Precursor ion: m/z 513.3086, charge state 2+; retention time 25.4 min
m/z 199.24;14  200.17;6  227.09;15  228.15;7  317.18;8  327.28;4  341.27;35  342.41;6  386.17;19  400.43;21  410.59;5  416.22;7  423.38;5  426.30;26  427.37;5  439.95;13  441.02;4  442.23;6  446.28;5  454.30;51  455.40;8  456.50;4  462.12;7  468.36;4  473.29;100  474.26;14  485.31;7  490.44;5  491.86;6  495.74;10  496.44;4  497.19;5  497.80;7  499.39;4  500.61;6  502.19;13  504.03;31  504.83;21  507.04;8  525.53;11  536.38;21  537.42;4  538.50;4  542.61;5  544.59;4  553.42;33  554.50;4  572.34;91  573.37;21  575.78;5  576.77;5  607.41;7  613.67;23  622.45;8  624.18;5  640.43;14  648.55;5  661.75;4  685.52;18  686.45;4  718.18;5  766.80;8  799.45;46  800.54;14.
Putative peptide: LLNIVSPNR
Estimated probability: 0.99
Precursor error: -0.3 ppm; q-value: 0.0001; Species: Trypanosoma brucei; Order taken from the database: P7-R9
Assigned peaks: 473.29 -> y4 | 572.34 -> y5 | 454.30 -> b4 | 799.45 -> y7 | 341.27 -> b3 | 553.42 -> b5 | 504.03 -> precursor-H2O^2+ | 426.30 -> a4 | 536.38 -> b5-NH3 | 400.43 -> y7^2+ | 573.37 -> y5 isotope | 386.17 -> y3 | 685.52 -> y6 | 227.09 -> b2 | 474.26 -> y4 isotope | 800.54 -> y7 isotope | 640.43 -> b6 | 199.24 -> a2 | 455.40 -> b4 isotope | 622.45 -> b6-H2O | 554.50 -> b5 isotope | 537.42 -> b5-NH3 isotope | 686.45 -> y6 isotope

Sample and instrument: Source organism: Trypanosoma brucei brucei TREU927. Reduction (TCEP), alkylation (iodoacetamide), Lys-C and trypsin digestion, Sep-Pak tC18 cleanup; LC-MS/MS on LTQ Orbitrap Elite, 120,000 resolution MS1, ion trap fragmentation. Conditions of this sample: strain: TREU927; material: affinity-purified mitoribosomal small subunit assembly intermediate. Digestion enzyme: trypsin. The mass spectrometer was LTQ Orbitrap Elite. Fragment masses are of low resolution, good to about 0.5 m/z.